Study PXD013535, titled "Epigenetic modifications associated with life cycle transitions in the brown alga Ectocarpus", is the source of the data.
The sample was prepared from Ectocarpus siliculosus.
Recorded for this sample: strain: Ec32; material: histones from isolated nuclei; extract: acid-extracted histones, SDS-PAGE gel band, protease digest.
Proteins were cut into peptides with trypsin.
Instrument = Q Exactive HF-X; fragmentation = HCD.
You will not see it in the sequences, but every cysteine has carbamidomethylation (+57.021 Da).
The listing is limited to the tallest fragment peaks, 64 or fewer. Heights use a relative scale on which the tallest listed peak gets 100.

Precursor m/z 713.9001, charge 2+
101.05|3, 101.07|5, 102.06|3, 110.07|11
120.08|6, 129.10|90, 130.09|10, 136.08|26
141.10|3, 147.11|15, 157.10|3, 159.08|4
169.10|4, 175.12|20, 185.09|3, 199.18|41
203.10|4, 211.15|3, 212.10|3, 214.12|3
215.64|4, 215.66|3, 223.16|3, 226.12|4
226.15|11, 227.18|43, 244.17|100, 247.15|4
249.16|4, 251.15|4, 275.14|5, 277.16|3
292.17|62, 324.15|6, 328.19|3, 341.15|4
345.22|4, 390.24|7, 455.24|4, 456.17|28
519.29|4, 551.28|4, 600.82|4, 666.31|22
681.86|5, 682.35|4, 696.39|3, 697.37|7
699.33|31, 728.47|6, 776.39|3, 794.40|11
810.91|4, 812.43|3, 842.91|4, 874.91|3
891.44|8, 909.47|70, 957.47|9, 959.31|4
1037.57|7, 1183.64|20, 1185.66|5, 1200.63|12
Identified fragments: immonium Q 101.07 | y1-H2O 129.10 | y1-NH3 130.09 | immonium Y 136.08 | y1 147.11 | a2 199.18 | internal-PL 211.15 | internal-PQ 226.12 | y2-H2O 226.15 | b2 227.18 | y2 244.17 | internal-IY-CO 249.16 | internal-IY 277.16 | internal-YK 292.17 | internal-PQD 341.15 | b3 390.24 | y8++ 455.24 | internal-PQDD 456.17 | y9++ 519.29 | internal-PLPQD 551.28 | y10++ 600.82 | internal-PLPQDD 666.31 | y6 699.33 | b6 728.47 | y7-H2O 794.40 | y7 812.43 | y8 909.47 | y9 1037.57 | b10 1183.64 | y10 1200.63
Assignment: IIYKPLPQDDPK (99%)
Mods: none; Molecular formula: C67H107N15O19; Calculated monoisotopic mass: 1425.7868 Da; Precursor mass error: -0.8 ppm; Explained intensity: 80%; Bonds covered: 7 of 11; Protein: UDP-glucuronic acid decarboxylase 1 (Esi_0915_0001, D7G8T6); Taxon: Ectocarpus siliculosus; Order not fixed by the main ion series: P7-D10